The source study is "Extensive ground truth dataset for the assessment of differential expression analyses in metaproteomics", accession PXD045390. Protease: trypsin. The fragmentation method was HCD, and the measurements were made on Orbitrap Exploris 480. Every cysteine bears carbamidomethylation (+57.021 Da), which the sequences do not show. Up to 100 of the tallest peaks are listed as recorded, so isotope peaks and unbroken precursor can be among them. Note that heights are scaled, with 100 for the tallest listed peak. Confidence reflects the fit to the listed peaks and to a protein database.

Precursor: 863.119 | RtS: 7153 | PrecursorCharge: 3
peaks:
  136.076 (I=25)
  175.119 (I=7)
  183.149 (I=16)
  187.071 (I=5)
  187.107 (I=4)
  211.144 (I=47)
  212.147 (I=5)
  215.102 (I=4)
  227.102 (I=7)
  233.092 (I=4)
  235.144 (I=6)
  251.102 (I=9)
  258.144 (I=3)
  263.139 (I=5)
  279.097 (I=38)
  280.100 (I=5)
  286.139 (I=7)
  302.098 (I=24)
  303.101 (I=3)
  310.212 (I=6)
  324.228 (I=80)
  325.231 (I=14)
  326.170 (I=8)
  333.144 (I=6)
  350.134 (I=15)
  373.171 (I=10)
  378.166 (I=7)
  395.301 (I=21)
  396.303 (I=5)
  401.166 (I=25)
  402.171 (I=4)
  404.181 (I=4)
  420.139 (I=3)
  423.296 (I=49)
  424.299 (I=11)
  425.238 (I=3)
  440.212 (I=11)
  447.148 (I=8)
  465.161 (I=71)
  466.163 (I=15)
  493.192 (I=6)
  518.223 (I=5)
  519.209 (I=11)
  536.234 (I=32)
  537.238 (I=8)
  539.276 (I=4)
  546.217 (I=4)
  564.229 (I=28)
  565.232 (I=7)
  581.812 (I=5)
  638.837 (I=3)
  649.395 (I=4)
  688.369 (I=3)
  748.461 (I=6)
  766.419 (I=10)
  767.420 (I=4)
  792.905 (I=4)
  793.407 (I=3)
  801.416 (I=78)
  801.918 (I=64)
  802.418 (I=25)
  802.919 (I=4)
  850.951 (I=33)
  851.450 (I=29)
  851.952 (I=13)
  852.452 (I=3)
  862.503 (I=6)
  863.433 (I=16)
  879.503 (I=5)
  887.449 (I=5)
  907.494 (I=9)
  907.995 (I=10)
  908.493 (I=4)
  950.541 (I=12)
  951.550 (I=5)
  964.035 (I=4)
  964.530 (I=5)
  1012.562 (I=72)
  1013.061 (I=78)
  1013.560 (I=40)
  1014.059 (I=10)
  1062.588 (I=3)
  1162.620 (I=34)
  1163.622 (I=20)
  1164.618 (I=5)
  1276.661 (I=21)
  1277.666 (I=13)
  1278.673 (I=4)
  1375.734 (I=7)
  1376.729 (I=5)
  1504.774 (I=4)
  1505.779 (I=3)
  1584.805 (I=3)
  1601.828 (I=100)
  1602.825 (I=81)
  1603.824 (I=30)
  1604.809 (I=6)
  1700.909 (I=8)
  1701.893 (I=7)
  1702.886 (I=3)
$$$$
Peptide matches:
1. YDADVPLIVPEVNPDAISQFTKR: very high, 99%
Molecular formula: C117H183N29O37
Calculated monoisotopic mass: 2586.3330 Da
Share of listed intensity explained: 91%
Cleavages seen: 16 of 22
Precursor neutral mass: 2586.335 Da
What each peak is:
  136.076 imm Y
  175.119 y1
  183.149 PL-CO internal
  187.071 DA internal
  187.107 DV-CO internal
  211.144 PL internal
  212.147 PL internal iso1
  215.102 DV internal
  227.102 PE internal
  251.102 a2
  279.097 b2
  280.100 b2 iso1
  286.139 ADV internal
  302.098 DAD internal
  303.101 DAD internal iso1
  310.212 VPL internal
  324.228 PLI internal
  325.231 PLI internal iso1
  326.170 VPE internal
  350.134 b3
  401.166 DADV internal
  402.171 DADV internal iso1
  423.296 VPLI internal
  424.299 VPLI internal iso1
  425.238 DVPL internal
  440.212 PEVN internal
  447.148 b4-H2O
  465.161 b4
  466.163 b4 iso1
  536.234 a5
  537.238 a5 iso1
  546.217 b5-H2O
  564.229 b5
  565.232 b5 iso1
  581.812 y10²⁺
  638.837 y11²⁺
  649.395 PLIVPE internal
  688.369 y12²⁺
  766.419 y6
  767.420 y6 iso1
  792.905 y14-NH3²⁺
  793.407 y14-NH3²⁺ iso1
  801.416 y14²⁺
  801.918 y14²⁺ iso1
  802.418 y14²⁺ iso2
  802.919 y14²⁺ iso3
  850.951 y15²⁺
  851.450 y15²⁺ iso1
  851.952 y15²⁺ iso2
  852.452 y15²⁺ iso3
  879.503 y7
  887.449 b8
  907.494 y16²⁺
  907.995 y16²⁺ iso1
  908.493 y16²⁺ iso2
  950.541 y8
  951.550 y8 iso1
  964.035 y17²⁺
  964.530 y17²⁺ iso1
  1012.562 y18²⁺
  1013.061 y18²⁺ iso1
  1013.560 y18²⁺ iso2
  1014.059 y18²⁺ iso3
  1162.620 y10
  1163.622 y10 iso1
  1164.618 y10 iso2
  1276.661 y11
  1277.666 y11 iso1
  1278.673 y11 iso2
  1375.734 y12
  1376.729 y12 iso1
  1504.774 y13
  1505.779 y13 iso1
  1584.805 y14-NH3
  1601.828 y14
  1602.825 y14 iso1
  1603.824 y14 iso2
  1700.909 y15